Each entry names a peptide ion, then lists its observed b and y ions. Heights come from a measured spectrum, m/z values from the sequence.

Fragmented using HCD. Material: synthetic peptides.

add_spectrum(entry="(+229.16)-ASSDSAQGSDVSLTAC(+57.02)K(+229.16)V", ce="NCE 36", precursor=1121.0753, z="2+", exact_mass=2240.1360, x=[301.207, 388.239, 475.271, 475.344, 590.298, 635.375, 677.330, 706.412, 748.367, 807.460, 876.426, 920.544, 933.448, 1007.576, 1020.480, 1062.536, 1106.644, 1135.506, 1221.671, 1234.575, 1308.703, 1321.607, 1365.724, 1434.691, 1493.783, 1535.739, 1564.820, 1606.776, 1651.852, 1766.806], i=[30, 19, 11, 24, 100, 37, 28, 34, 28, 34, 29, 14, 10, 31, 6, 10, 27, 45, 8, 11, 6, 10, 17, 6, 5, 4, 4, 2, 8, 1], annotation=["b(1)", "b(2)", "b(3)", "y(2)", "b(4)", "y(3)", "b(5)", "y(4)", "b(6)", "y(5)", "b(7)", "y(6)", "b(8)", "y(7)", "b(9)", "b(17)²⁺", "y(8)", "b(10)", "y(9)", "b(11)", "y(10)", "b(12)", "y(11)", "b(13)", "y(12)", "b(14)", "y(13)", "b(15)", "y(14)", "b(16)"])

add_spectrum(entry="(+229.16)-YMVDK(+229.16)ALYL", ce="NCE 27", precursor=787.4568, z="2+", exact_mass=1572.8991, x=[295.165, 393.234, 524.274, 548.317, 583.836, 623.342, 640.378, 721.910, 738.369, 836.544, 951.571, 1050.640, 1181.680, 1279.748], i=[3, 13, 7, 12, 24, 5, 92, 100, 35, 27, 6, 4, 7, 1], annotation=["y(2)", "b(1)", "b(2)", "b(5)²⁺", "b(6)²⁺", "b(3)", "b(7)²⁺", "b(8)²⁺", "b(4)", "y(5)", "y(6)", "y(7)", "y(8)", "b(7)"])

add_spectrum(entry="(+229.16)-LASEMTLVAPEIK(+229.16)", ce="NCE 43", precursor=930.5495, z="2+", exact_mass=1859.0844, x=[343.254, 376.276, 414.291, 489.360, 501.323, 618.402, 630.366, 715.455, 761.406, 786.492, 862.454, 885.561, 975.538, 998.645, 1074.607, 1099.692, 1145.644], i=[100, 98, 69, 55, 43, 8, 83, 86, 56, 34, 71, 8, 34, 3, 17, 2, 5], annotation=["b(1)", "y(1)", "b(2)", "y(2)", "b(3)", "y(3)", "b(4)", "y(4)", "b(5)", "y(5)", "b(6)", "y(6)", "b(7)", "y(7)", "b(8)", "y(8)", "b(9)"])

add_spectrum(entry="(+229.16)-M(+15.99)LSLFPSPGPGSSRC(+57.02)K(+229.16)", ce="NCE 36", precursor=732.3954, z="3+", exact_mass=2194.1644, x=[376.276, 377.206, 390.223, 490.290, 510.777, 536.306, 577.322, 587.814, 631.330, 679.856, 690.406, 692.407, 753.390, 809.932, 837.474, 853.448, 866.472, 909.990, 923.493, 934.527, 1020.546, 1021.559, 1077.567, 1174.620, 1175.633, 1261.652, 1358.705, 1505.773], i=[78, 13, 4, 6, 11, 10, 13, 67, 14, 100, 31, 17, 39, 26, 31, 37, 9, 30, 7, 6, 69, 23, 12, 37, 17, 17, 45, 10], annotation=["y(1)", "b(1)", "y(4)²⁺", "b(2)", "y(7)²⁺", "y(2)", "b(3)", "y(9)²⁺", "y(10)²⁺", "y(11)²⁺", "b(4)", "y(3)", "y(12)²⁺", "y(13)²⁺", "b(5)", "y(14)²⁺", "y(5)", "y(15)²⁺", "y(6)", "b(6)", "y(7)", "b(7)", "y(8)", "y(9)", "b(9)", "y(10)", "y(11)", "y(12)"])

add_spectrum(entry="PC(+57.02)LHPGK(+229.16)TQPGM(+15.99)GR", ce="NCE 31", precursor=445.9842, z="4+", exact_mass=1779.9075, x=[175.119, 232.140, 254.620, 258.091, 267.129, 331.658, 340.527, 371.175, 373.876, 374.209, 379.176, 392.883, 416.896, 425.234, 436.197, 449.246, 468.254, 470.921, 508.234, 508.615, 510.287, 533.250, 560.311, 560.810, 561.959, 588.821, 624.840, 637.348, 661.309, 705.877, 762.356], i=[11, 6, 18, 35, 29, 9, 10, 41, 4, 13, 4, 6, 23, 35, 16, 3, 3, 5, 58, 4, 5, 100, 10, 11, 25, 15, 16, 62, 4, 3, 4], annotation=["y(1)", "y(2)", "b(4)²⁺", "b(2)", "y(5)²⁺", "b(6)²⁺", "b(7)³⁺", "b(3)", "y(8)³⁺", "b(8)³⁺", "y(3)", "y(9)³⁺", "b(9)³⁺", "y(10)³⁺", "y(4)", "b(10)³⁺", "b(11)³⁺", "y(11)³⁺", "b(4)", "y(12)³⁺", "b(7)²⁺", "y(5)", "y(8)²⁺", "b(8)²⁺", "y(13)³⁺", "y(9)²⁺", "b(9)²⁺", "y(10)²⁺", "y(6)", "y(11)²⁺", "y(7)"])

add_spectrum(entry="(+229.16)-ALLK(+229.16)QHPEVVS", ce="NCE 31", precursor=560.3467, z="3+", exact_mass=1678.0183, x=[205.118, 442.820, 506.850, 530.282, 575.379, 688.427, 737.961], i=[4, 4, 25, 11, 100, 9, 7], annotation=["y(2)", "b(4)²⁺", "b(5)²⁺", "y(5)", "b(6)²⁺", "b(8)²⁺", "b(9)²⁺"])

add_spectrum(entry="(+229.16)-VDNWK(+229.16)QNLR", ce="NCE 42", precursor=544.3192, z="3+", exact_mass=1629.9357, x=[175.119, 288.203, 329.239, 402.246, 444.266, 530.305, 537.325, 551.326, 558.308, 594.346, 615.356, 651.859, 672.377, 744.388, 887.562], i=[100, 17, 34, 13, 99, 34, 17, 21, 61, 10, 9, 3, 10, 21, 5], annotation=["y(1)", "y(2)", "b(1)", "y(3)", "b(2)", "y(4)", "y(6)²⁺", "b(5)²⁺", "b(3)", "y(7)²⁺", "b(6)²⁺", "y(8)²⁺", "b(7)²⁺", "b(4)", "y(5)"])

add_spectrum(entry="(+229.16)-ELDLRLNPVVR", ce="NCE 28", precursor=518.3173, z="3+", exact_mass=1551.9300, x=[175.119, 359.213, 428.758, 470.309, 472.297, 483.814, 542.322, 584.352, 587.324, 597.870, 640.382, 689.916, 697.436, 700.408], i=[6, 2, 1, 3, 1, 100, 4, 2, 50, 1, 4, 4, 3, 2], annotation=["y(1)", "b(1)", "b(5)²⁺", "y(4)", "b(2)", "y(8)²⁺", "b(7)²⁺", "y(5)", "b(3)", "y(10)²⁺", "b(9)²⁺", "b(10)²⁺", "y(6)", "b(4)"])

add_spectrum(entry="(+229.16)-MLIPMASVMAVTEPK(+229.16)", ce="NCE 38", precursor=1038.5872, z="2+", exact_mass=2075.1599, x=[361.211, 376.276, 473.328, 474.295, 587.379, 602.371, 703.419, 802.487, 815.472, 873.524, 886.509, 973.541, 1004.565, 1072.610, 1190.665, 1203.650, 1274.687, 1489.796], i=[42, 13, 93, 100, 76, 8, 19, 8, 5, 7, 5, 5, 5, 3, 3, 3, 4, 9], annotation=["b(1)", "y(1)", "y(2)", "b(2)", "b(3)", "y(3)", "y(4)", "y(5)", "b(5)", "y(6)", "b(6)", "b(7)", "y(7)", "b(8)", "y(9)", "b(9)", "b(10)", "y(12)"])

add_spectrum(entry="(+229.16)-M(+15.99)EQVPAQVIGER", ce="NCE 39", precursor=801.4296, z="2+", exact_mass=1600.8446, x=[175.119, 304.162, 351.201, 361.183, 377.206, 474.267, 506.248, 573.336, 634.307, 701.394, 733.375, 772.431, 869.484, 901.465, 968.552, 1029.524, 1096.611, 1225.654], i=[100, 8, 11, 20, 8, 21, 7, 14, 24, 10, 20, 10, 87, 4, 21, 4, 23, 24], annotation=["y(1)", "y(2)", "y(6)²⁺", "y(3)", "b(1)", "y(4)", "b(2)", "y(5)", "b(3)", "y(6)", "b(4)", "y(7)", "y(8)", "b(6)", "y(9)", "b(7)", "y(10)", "y(11)"])

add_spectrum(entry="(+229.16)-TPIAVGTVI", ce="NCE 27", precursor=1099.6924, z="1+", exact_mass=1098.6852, x=[331.218, 488.308, 541.355, 612.392, 711.460, 768.482, 769.482, 869.529, 968.598], i=[51, 5, 37, 68, 100, 21, 43, 56, 84], annotation=["b(1)", "y(5)", "b(3)", "b(4)", "b(5)", "b(6)", "y(8)", "b(7)", "b(8)"])

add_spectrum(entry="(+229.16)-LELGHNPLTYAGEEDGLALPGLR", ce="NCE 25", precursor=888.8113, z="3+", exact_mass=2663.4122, x=[175.119, 343.254, 390.234, 442.277, 447.256, 495.782, 552.324, 555.361, 602.848, 626.398, 642.402, 684.380, 719.898, 748.409, 779.461, 796.504, 812.930, 877.452, 886.465, 893.504, 911.531, 934.965, 963.476, 1020.018, 1040.573, 1055.536, 1112.078, 1169.616, 1226.638, 1297.675, 1460.738, 1561.786, 1771.922], i=[12, 9, 16, 77, 100, 36, 46, 24, 33, 20, 5, 15, 60, 16, 21, 30, 23, 32, 16, 54, 25, 18, 15, 20, 19, 45, 22, 14, 63, 33, 26, 25, 5], annotation=["y(1)", "b(1)", "b(5)²⁺", "y(4)", "b(6)²⁺", "b(7)²⁺", "b(8)²⁺", "y(5)", "b(9)²⁺", "y(6)", "b(4)", "b(10)²⁺", "b(11)²⁺", "b(12)²⁺", "b(5)", "y(8)", "b(13)²⁺", "b(14)²⁺", "y(17)²⁺", "b(6)", "y(9)", "b(15)²⁺", "b(16)²⁺", "b(17)²⁺", "y(10)", "b(18)²⁺", "b(19)²⁺", "y(11)", "y(12)", "y(13)", "y(14)", "y(15)", "y(17)"])